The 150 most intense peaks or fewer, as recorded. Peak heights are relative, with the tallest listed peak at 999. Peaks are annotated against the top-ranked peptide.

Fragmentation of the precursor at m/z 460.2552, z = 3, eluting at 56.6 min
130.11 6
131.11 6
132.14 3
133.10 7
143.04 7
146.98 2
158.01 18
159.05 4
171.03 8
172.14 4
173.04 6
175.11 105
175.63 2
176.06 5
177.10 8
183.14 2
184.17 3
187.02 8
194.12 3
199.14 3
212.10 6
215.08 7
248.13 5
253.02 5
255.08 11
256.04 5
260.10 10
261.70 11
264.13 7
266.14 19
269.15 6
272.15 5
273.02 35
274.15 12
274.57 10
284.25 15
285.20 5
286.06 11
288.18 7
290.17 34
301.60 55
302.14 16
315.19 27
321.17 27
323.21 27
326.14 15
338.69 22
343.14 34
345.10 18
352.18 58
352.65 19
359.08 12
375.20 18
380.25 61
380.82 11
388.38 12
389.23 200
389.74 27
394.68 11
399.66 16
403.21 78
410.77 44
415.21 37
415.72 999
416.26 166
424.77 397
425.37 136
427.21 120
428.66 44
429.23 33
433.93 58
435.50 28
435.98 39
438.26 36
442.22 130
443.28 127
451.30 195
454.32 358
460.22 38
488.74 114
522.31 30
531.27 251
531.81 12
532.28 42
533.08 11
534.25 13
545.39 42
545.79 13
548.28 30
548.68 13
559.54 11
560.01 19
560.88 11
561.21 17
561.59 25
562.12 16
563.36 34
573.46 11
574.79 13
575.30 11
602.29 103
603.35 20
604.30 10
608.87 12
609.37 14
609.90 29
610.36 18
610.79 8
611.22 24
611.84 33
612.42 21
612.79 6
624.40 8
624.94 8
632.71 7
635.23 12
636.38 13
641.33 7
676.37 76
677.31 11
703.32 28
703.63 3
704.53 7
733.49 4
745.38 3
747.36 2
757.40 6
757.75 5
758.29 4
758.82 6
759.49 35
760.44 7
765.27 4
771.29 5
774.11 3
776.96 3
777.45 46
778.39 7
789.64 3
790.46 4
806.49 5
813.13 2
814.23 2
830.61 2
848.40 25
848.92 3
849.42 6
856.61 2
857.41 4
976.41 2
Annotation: 175.11: y1, 290.17: y2, 403.21: y3, 531.27: y5, 602.29: y6, 301.60: y6(2+), 703.32: y7, 352.18: y7(2+), 563.36: b2, 676.37: b3, 777.45: b4, 389.23: b4(2+), 848.40: b5, 424.77: b5(2+), 488.74: b7(2+), 442.22: y4-H2O, 759.49: b4-H2O, 415.72: b5-H2O(2+), 451.30: b6-H2O(2+), 454.32: prec-H2O(3+), 603.35: y6 isotope, 677.31: b3 isotope, 760.44: b4-H2O isotope, 778.39: b4 isotope
Peptide call: [TMTpro]-EELTAAGLDR (confidence 0.99)
Modified residues: a TMTpro tag on the N-terminus
Molecular formula: C52[13C]7H100N14[15N]2O21
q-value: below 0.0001
Protein match: GMP synthase [glutamine-hydrolyzing] (guaA, A0ABY3WJW7)
Protein positions: 441-450
Protein's organism: Streptomyces formicae
Order not shown by the fragments: E1-E2, A6-G7

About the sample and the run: Organism of origin: Streptomyces formicae. Recorded for this sample: material: whole-cell biomass; medium: SFM agar; time: 5 days growth. The digestion used trypsin. The mass spectrometer used was Orbitrap Eclipse, with CID as the fragmentation method. Fragments were measured at unit resolution, so match them within 0.5 m/z.